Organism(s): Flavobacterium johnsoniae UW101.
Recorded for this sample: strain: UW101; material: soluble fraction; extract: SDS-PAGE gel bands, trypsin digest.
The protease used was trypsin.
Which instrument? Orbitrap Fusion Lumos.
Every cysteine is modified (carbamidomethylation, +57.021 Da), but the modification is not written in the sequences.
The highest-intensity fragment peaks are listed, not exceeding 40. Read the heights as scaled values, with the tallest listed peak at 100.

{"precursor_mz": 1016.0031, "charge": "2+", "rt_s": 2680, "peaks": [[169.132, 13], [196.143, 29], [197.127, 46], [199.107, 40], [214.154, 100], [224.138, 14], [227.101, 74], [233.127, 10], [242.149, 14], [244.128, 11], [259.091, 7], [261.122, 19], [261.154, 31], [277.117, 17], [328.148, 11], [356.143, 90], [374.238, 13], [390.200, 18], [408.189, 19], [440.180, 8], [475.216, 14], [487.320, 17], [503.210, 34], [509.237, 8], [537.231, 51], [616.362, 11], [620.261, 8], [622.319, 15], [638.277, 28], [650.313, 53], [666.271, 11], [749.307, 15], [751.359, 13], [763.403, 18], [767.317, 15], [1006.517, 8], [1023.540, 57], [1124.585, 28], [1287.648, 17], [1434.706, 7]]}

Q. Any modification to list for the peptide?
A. No, there is none to report.

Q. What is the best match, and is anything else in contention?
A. QIPEEFYTPYFELINK [very high, 99%]

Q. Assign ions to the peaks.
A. a2 214.154 | b2-H2O 224.138 | b2 242.149 | y2-NH3 244.128 | y2 261.154 | internal PEE 356.143 | y3 374.238 | internal FEL 390.200 | internal PYF 408.189 | internal EFY 440.180 | y4 487.320 | internal PEEF 503.210 | internal FYTP 509.237 | internal PYFE 537.231 | y5 616.362 | internal PYFEL 650.313 | internal PEEFY 666.271 | internal PEEFYT 767.317 | y8-NH3 1006.517 | y8 1023.540 | y9 1124.585 | y10 1287.648 | y11 1434.706